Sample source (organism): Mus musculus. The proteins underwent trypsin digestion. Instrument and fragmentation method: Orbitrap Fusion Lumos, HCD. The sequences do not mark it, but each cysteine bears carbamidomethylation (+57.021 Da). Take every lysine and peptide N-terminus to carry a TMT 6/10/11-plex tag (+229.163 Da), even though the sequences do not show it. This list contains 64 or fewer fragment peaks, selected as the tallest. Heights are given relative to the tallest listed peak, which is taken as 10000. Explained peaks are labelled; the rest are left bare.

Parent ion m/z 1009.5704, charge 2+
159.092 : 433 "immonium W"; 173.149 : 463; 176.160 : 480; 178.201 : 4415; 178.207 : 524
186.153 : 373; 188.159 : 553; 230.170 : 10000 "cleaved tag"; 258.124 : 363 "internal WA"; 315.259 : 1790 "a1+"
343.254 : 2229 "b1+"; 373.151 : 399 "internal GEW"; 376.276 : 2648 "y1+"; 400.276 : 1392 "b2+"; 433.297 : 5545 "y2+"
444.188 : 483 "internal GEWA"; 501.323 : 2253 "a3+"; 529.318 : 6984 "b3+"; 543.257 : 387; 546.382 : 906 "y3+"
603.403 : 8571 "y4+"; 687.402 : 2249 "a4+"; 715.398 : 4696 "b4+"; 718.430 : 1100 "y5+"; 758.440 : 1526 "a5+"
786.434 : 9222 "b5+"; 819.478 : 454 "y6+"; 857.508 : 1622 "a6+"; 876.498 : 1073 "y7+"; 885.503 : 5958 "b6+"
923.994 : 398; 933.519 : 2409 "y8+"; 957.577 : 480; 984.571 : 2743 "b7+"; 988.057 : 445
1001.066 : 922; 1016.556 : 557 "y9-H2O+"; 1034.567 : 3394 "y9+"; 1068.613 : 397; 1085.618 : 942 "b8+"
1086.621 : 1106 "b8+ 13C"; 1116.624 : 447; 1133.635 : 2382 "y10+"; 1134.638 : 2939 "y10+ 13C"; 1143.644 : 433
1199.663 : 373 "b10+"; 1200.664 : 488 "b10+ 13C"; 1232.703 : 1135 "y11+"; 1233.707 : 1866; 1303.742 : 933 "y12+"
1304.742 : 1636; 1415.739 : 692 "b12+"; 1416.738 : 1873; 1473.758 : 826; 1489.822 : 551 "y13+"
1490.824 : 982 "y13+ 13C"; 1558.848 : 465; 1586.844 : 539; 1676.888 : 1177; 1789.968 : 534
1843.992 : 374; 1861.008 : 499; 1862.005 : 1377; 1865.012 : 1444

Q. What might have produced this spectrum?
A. LGEWAVVTGGTDGIGK
Conf.: very high, 99%